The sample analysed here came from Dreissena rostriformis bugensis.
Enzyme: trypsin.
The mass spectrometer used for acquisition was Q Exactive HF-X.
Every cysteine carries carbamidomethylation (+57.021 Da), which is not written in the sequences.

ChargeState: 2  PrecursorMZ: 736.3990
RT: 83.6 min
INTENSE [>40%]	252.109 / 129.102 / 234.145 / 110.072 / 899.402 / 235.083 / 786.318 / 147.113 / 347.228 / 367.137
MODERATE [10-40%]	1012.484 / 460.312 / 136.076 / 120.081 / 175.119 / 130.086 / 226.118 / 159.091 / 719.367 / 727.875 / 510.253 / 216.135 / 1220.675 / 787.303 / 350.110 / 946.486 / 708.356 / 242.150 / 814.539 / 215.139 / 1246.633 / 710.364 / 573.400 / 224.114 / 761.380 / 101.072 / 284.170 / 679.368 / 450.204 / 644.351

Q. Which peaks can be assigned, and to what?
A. 147.113 y1, 234.145 y2, 347.228 y3, 460.312 y4, 573.400 y5, 814.539 y8, 1220.675 y11, 679.368 y12²⁺, 252.109 b2, 367.137 b3, 786.318 b7, 899.402 b8, 450.204 b8²⁺, 1012.484 b9, 129.102 y1-H2O, 130.086 y1-NH3, 216.135 y2-H2O, 235.083 b2-NH3, 350.110 b3-NH3, 224.114 a2, 727.875 precursor-NH3²⁺, 242.150 internal GAI, 101.072 imm. Q, 110.072 imm. H, 136.076 imm. Y

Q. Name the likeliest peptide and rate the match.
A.
#1 NHDYQGAIILLSK (0.99)

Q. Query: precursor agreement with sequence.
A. The calculated value is m/z 736.3988, and the resulting error is +0.3 ppm.

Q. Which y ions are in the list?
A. y1, y2, y3, y4, y5, y8, y11 and y12.

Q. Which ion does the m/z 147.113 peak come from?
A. Ion: y1. m/z: 147.113. Corresponds to the last residue (K), charge 1+.